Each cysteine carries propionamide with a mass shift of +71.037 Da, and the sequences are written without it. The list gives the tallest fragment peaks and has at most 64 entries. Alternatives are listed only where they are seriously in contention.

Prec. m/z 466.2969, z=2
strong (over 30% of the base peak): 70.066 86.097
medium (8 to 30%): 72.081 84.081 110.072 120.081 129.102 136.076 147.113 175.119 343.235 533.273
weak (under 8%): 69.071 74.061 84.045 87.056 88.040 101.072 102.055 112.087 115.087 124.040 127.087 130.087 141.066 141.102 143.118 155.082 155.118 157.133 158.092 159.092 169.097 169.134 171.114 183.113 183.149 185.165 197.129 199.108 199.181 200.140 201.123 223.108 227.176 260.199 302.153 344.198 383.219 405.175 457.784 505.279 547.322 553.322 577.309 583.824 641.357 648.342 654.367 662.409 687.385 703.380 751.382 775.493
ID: RLILNFR, 0.55
Observed mass: 930.579 Da
Peak identities: imm. L/I = 86.097 | imm. N = 87.056 | imm. R-NH3 = 112.087 | imm. F = 120.081 | y1-NH3 = 158.092 | y1 = 175.119 | prec-NH3^2+ = 457.784 | y5 = 662.409 | y6 = 775.493

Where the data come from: Sample: Homo sapiens. Digestion was done with trypsin. Instrument = Q Exactive HF; fragmentation = HCD.